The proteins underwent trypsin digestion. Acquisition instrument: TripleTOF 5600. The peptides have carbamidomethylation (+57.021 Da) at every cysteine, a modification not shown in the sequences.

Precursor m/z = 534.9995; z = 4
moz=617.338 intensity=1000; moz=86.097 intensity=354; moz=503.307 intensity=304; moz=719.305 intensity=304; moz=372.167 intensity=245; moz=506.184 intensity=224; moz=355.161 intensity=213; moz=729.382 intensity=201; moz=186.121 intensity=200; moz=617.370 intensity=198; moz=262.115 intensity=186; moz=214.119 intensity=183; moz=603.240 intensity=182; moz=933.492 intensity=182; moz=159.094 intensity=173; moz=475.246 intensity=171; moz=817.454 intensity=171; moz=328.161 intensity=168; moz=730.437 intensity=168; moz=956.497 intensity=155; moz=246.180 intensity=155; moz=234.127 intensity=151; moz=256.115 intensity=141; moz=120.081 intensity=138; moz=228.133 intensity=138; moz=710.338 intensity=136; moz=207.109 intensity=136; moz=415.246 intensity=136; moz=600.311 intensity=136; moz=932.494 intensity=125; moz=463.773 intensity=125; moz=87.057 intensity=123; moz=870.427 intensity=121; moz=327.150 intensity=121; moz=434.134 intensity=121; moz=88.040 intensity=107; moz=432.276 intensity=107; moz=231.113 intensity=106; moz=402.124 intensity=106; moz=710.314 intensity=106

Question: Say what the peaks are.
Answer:
y2 +VK	246.180
y4 +AW	503.307
y5 +N	617.338
y6 +I	730.437
y7 +S	817.454
y8 +D	932.494
b2 +NV	214.119
b3 +N	328.161
b6 +FED	719.305
y5-NH3	600.311
a2	186.121
internal-IN	228.133
internal-NAW	372.167
internal-SACD	434.134
Imm-L/I	86.097
Imm-D	88.040
Imm-F	120.081
Imm-W	159.094

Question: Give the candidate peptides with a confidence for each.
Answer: NVNFEDPASACDSINAWVK (99%)